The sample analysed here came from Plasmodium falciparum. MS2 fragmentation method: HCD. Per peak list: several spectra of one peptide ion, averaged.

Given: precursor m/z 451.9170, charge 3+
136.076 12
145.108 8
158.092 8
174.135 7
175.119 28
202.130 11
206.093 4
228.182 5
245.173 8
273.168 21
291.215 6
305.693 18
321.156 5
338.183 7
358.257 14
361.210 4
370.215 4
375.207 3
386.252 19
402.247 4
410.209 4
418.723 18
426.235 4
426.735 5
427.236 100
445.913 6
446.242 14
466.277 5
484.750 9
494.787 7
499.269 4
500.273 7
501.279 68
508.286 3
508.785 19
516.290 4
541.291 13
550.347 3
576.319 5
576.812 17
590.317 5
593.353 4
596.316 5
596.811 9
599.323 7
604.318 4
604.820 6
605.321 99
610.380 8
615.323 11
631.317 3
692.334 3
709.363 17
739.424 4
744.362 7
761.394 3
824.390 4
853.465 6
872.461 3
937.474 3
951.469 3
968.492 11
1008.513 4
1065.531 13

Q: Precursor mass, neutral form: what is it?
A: M = (m/z − 1.00728) × 3 = 1352.729 Da.

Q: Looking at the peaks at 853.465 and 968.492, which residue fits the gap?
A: The spacing comes out at 115.027. That corresponds to aspartate (D), residue mass 115.027.

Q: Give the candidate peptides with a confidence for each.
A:
1. [+144.1021]-GAIDNEK[+144.1021]YR	99%

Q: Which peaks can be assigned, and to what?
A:
136.076	immonium Y
145.108	whole tag
158.092	y1-NH3
174.135	a1
175.119	y1
202.130	b1
245.173	a2
273.168	b2
305.693	y3 2+
321.156	y2-NH3
338.183	y2
358.257	a3
361.210	y4-H2O 2+
370.215	y4 2+
386.252	b3
402.247	internal EK[+144.1021]
418.723	y5-NH3 2+
427.236	y5 2+
445.913	prec-H2O 3+
446.242	prec-NH3 3+
484.750	y6 2+
500.273	b7-NH3 2+
501.279	b4
508.785	b7 2+
516.290	internal NEK[+144.1021]
541.291	y7 2+
576.812	y8 2+
590.317	b8 2+
593.353	y3-NH3
610.380	y3
615.323	b5
631.317	internal DNEK[+144.1021]
739.424	y4
744.362	b6
853.465	y5
951.469	y6-NH3
968.492	y6

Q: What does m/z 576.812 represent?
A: That peak, m/z 576.812, is y8 2+: the last 8 residues (AIDNEKYR), charge 2+.